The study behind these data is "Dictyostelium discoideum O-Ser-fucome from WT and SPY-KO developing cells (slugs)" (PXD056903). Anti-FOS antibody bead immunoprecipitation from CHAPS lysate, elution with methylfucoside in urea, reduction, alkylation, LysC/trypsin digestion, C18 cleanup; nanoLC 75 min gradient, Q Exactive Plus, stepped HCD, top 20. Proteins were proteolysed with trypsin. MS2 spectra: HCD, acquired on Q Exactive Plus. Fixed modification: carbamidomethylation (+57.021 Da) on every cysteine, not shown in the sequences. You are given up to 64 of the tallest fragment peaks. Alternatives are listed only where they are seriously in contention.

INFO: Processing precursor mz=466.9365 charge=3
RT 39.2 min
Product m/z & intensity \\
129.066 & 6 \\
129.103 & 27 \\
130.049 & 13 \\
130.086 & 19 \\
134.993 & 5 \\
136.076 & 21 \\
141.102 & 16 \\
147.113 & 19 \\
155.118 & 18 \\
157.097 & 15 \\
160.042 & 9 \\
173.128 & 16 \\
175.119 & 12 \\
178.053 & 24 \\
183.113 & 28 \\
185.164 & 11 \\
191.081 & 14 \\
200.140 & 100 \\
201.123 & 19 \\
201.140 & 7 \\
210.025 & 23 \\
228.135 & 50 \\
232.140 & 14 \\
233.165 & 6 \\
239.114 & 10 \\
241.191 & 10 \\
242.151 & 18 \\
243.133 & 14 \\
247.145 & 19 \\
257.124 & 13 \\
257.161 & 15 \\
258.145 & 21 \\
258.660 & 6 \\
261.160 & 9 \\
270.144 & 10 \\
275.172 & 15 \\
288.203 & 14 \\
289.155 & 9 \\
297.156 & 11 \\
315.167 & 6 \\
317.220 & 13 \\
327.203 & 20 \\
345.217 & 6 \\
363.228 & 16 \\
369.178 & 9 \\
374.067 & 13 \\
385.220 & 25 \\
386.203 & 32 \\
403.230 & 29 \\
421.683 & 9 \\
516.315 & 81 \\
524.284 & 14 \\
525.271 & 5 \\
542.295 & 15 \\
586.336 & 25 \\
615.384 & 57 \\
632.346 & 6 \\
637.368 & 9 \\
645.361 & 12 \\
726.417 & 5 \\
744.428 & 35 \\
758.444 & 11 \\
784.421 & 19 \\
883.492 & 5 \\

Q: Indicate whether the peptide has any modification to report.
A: The answer is no.

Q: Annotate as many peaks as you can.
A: 147.11: y1 +K, 275.17: y2 +Q, 403.23: y3 +Q, 516.32: y4 +I, 258.66: y4(2+), 615.38: y5 +V, 744.43: y6 +E, 586.34: y11(2+), 228.14: b2 +NI, 327.20: b3 +V, 542.30: b6 +GAS, 784.42: b8 +LE, 883.49: b9 +V, 129.10: y1-H2O, 130.09: y1-NH3, 257.16: y2-H2O, 258.15: y2-NH3, 385.22: y3-H2O, 386.20: y3-NH3, 726.42: y6-H2O, 524.28: b6-H2O, 525.27: b6-NH3, 637.37: b7-H2O, 200.14: a2, 129.07: internal GA, 157.10: internal VG, 173.13: internal SL-CO, 183.11: internal SL-H2O, 201.12: internal SL, 242.15: internal IQ, 243.13: internal LE, 257.12: internal QQ, 315.17: internal VGAS, 201.14: a2+i

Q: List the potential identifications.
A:
1) NIVGASLEVIQQK, probability 0.99

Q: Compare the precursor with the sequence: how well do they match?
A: Expected m/z 466.9366; deviation -0.1 ppm.

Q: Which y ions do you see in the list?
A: y1, y2, y3, y4, y5, y6 and y11.

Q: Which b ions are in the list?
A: b2, b3, b6, b8 and b9.

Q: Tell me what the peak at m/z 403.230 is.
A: m/z 403.230 = y3; the last 3 residues (QQK), charge 1+.